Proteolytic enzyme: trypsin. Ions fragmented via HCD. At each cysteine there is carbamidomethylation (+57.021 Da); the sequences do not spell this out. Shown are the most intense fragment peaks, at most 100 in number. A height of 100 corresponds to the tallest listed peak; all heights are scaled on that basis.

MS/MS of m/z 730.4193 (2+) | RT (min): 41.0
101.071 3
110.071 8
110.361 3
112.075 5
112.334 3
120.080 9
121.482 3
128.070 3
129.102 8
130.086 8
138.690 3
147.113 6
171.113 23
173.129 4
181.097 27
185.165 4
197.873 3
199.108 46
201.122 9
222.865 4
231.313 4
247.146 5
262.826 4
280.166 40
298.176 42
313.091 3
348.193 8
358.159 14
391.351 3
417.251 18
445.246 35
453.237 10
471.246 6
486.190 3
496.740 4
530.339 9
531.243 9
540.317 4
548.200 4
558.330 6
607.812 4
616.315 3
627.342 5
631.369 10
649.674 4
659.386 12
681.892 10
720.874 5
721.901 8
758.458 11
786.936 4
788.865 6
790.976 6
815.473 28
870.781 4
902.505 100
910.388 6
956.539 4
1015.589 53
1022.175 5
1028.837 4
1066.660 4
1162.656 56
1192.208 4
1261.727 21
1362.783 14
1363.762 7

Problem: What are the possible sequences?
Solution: PTVFISGVIARGDK (very strong, 99%)

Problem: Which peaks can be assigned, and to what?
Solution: 902.505 is y9, 1162.656 is y11, 1015.589 is y10, 199.108 is b2, 298.176 is b3, 280.166 is b3-H2O, 445.246 is b4, 815.473 is y8, 181.097 is b2-H2O, 171.113 is a2, 1261.727 is y12, 417.251 is a4, 1362.783 is y13, 659.386 is y6, 758.458 is y7, 681.892 is y13^2, 631.369 is y12^2, 120.080 is imm. F, 201.122 is TV internal, 129.102 is y1-H2O, 348.193 is TVF internal, 130.086 is y1-NH3, 721.901 is precursor-NH3^2, 147.113 is y1, 558.330 is b5, 247.146 is VF internal, 627.342 is b6-H2O, 173.129 is TV-CO internal, 540.317 is b5-H2O

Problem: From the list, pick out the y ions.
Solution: y1, y6, y7, y8, y9, y10, y11, y12 and y13.

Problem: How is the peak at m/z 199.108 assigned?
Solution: At m/z 199.108: b2, corresponding to the first 2 residues (PT), charge 1+.

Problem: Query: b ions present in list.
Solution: b2, b3, b4 and b5.

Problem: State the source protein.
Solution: Death-associated protein 1 (DAP, P51397), residues 55 to 68.